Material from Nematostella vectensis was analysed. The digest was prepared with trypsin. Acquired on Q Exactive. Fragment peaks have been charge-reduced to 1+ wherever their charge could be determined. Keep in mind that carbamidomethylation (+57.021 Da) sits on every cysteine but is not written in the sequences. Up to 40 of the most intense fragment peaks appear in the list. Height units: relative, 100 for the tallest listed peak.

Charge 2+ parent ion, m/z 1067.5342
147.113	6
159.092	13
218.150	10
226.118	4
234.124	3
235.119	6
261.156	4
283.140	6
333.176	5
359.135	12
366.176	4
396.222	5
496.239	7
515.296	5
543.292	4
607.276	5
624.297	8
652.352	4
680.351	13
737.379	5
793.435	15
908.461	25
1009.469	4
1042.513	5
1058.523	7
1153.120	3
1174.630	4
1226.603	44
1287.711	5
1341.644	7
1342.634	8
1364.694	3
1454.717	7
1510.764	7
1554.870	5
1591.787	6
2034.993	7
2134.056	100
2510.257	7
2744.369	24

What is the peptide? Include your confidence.
1. GPQLFHLDPSGTFIQYDAK | near certain, 99%

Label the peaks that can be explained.
2134.056 prec+
1226.603 y11+
908.461 b8+
793.435 b7+
680.351 b6+
218.150 y2+
624.297 y5+
1510.764 b14+
1341.644 y12+
1058.523 prec-H2O++
496.239 y4+
1454.717 y13+
283.140 b3+
1591.787 y14+
147.113 y1+
396.222 b4+
737.379 y6+
607.276 y5-NH3+
333.176 y3+
515.296 a5+
1042.513 y9+
543.292 b5+
226.118 internal PQ
652.352 a6+
366.176 internal HLD